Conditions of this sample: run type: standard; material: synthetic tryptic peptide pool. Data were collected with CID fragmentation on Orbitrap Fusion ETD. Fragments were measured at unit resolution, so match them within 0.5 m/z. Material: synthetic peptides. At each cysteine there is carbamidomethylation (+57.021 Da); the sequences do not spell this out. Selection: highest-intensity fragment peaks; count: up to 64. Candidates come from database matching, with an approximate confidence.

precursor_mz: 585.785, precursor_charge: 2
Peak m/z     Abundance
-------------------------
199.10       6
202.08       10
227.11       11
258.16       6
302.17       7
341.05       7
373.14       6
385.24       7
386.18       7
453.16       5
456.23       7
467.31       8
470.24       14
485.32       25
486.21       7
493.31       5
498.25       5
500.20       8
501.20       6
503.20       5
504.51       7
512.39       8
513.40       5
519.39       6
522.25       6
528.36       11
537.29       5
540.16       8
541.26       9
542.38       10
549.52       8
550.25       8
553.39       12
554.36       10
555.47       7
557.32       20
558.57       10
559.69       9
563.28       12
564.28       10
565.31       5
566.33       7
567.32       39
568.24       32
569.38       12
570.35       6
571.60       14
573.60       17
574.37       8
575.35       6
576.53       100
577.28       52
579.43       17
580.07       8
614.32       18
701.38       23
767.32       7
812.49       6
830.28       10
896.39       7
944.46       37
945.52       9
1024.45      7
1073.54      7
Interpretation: PENESPLEQK (prob. 0.99)
Modified residues: none; Chemical formula: C49H79N13O20; Share of listed intensity explained: 42%; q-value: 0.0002; Observed mass: 1169.555 Da; Peptide ends: one end was not made by the enzyme; Order taken from the database: P6-L7
Peak assignments:
- 199.10: a(2)+
- 227.11: b(2)+
- 258.16: y(2)-NH3+
- 341.05: b(3)+
- 453.16: b(4)-NH3+
- 470.24: b(4)+
- 500.20: y(4)-NH3+
- 528.36: y(9)-H2O++
- 537.29: y(9)++
- 540.16: b(5)-NH3+
- 557.32: b(5)+
- 576.53: prec-H2O++
- 614.32: y(5)+
- 701.38: y(6)+
- 767.32: b(7)+
- 812.49: y(7)-H2O+
- 830.28: y(7)+
- 896.39: b(8)+
- 944.46: y(8)+
- 945.52: y(8)+ isotope
- 1024.45: b(9)+
- 1073.54: y(9)+